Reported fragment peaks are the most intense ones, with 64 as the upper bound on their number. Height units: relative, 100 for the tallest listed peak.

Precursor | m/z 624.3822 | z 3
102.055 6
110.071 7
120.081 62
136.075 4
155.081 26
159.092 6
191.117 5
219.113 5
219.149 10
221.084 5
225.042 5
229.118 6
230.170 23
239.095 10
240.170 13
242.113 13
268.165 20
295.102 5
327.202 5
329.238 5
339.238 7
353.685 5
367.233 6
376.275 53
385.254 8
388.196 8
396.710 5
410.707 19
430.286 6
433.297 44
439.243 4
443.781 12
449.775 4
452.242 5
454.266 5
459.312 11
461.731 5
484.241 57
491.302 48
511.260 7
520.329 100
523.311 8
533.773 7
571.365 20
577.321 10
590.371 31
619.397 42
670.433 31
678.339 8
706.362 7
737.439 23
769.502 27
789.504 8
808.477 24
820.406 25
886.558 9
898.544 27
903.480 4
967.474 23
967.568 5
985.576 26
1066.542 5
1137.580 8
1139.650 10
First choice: [TMT6plex]-VLEVVESPGLVSGK[TMT6plex]
Est. probability: 0.99
Calculated mass: 1870.1181 Da
Protein: Chemotaxis protein CheV (DQK91_09895, A0A6P1ZGT1)
Species: Oceanidesulfovibrio marinus
Measured neutral mass: 1870.125 Da
Order taken from the database: L2-E3
Labelled peaks: 102.055 [imm(E)]; 155.081 [int PG]; 229.118 [int EV]; 230.170 [cleaved tag]; 242.113 [int SPG]; 268.165 [int PGL]; 329.238 [b1]; 367.233 [int PGLV]; 376.275 [y1]; 433.297 [y2]; 443.781 [y7^2]; 454.266 [int PGLVS]; 520.329 [y3]; 571.365 [b3]; 619.397 [y4]; 670.433 [b4]; 769.502 [b5]; 789.504 [y6]; 886.558 [y7]; 898.544 [b6]; 967.568 [b7-H2O]; 985.576 [b7]; 1139.650 [b9]
Probable co-eluting peptide: [TMT6plex]-TVM[Oxidation]ENFVAFVDK[TMT6plex] [z=3] - 430.286 [b2]; 491.302 [y2]; 577.321 [b3]; 590.371 [y3]; 706.362 [b4]; 737.439 [y4]; 808.477 [y5]; 820.406 [b5]; 967.474 [b6]; 1066.542 [b7]; 1137.580 [b8]

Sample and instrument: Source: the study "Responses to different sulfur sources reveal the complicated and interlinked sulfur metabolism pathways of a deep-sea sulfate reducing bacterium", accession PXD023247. Species sampled: Oceanidesulfovibrio marinus. Conditions of this sample: run type: fraction series; strain: CS1; material: cells. Digestion was done with trypsin. Precursors were fragmented using HCD; instrument: Q Exactive Plus.